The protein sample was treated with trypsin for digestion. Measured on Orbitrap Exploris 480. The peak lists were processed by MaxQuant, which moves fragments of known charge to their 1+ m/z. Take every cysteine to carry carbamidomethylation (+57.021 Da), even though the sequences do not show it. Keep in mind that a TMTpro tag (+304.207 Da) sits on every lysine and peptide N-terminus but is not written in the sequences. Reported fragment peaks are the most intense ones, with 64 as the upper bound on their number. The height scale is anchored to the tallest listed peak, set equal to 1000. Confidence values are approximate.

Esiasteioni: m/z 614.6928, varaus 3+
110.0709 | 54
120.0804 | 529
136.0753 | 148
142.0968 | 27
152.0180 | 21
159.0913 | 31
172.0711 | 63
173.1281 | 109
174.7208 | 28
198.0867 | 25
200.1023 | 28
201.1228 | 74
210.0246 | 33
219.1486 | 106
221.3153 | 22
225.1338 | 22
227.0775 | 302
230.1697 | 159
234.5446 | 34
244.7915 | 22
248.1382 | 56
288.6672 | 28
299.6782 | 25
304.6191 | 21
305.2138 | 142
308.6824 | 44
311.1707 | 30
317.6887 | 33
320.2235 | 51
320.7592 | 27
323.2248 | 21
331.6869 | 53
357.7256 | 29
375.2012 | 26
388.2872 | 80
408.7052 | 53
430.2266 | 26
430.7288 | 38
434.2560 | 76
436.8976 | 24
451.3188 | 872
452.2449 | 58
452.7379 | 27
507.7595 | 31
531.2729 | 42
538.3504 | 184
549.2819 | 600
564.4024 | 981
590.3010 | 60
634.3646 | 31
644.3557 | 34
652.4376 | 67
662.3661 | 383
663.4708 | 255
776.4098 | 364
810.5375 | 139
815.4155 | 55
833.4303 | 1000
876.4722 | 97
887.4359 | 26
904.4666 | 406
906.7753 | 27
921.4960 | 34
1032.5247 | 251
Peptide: EDINGAQFVIK
Confidence in the match: 0.99
Calculated monoisotopic mass: 1841.0544 Da | Precursor mass error: +1.2 ppm | Matched intensity: 73% | Backbone bonds with an ion: 10 of 10 | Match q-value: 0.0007 | Observed mass: 1841.057 Da | Stretches of unproven order: none
Matched peaks:
110.0709 | 54 [none]
120.0804 | 529 [imm. F]
136.0753 | 148 [none]
142.0968 | 27 [none]
152.0180 | 21 [none]
159.0913 | 31 [none]
172.0711 | 63 [internal NG]
173.1281 | 109 [none]
174.7208 | 28 [none]
198.0867 | 25 [none]
200.1023 | 28 [internal AQ]
201.1228 | 74 [none]
210.0246 | 33 [none]
219.1486 | 106 [none]
221.3153 | 22 [none]
225.1338 | 22 [none]
227.0775 | 302 [none]
230.1697 | 159 [none]
234.5446 | 34 [none]
244.7915 | 22 [none]
248.1382 | 56 [none]
288.6672 | 28 [none]
299.6782 | 25 [none]
304.6191 | 21 [none]
305.2138 | 142 [tag ion]
308.6824 | 44 [none]
311.1707 | 30 [none]
317.6887 | 33 [none]
320.2235 | 51 [none]
320.7592 | 27 [none]
323.2248 | 21 [none]
331.6869 | 53 [none]
357.7256 | 29 [none]
375.2012 | 26 [internal QFV]
388.2872 | 80 [none]
408.7052 | 53 [none]
430.2266 | 26 [none]
430.7288 | 38 [none]
434.2560 | 76 [b1]
436.8976 | 24 [none]
451.3188 | 872 [y1]
452.2449 | 58 [none]
452.7379 | 27 [none]
507.7595 | 31 [none]
531.2729 | 42 [b2-H2O]
538.3504 | 184 [none]
549.2819 | 600 [b2]
564.4024 | 981 [y2]
590.3010 | 60 [none]
634.3646 | 31 [none]
644.3557 | 34 [b3-H2O]
652.4376 | 67 [none]
662.3661 | 383 [b3]
663.4708 | 255 [y3]
776.4098 | 364 [b4]
810.5375 | 139 [y4]
815.4155 | 55 [b5-H2O]
833.4303 | 1000 [b5]
876.4722 | 97 [a6]
887.4359 | 26 [b6-NH3]
904.4666 | 406 [b6]
906.7753 | 27 [none]
921.4960 | 34 [none]
1032.5247 | 251 [b7]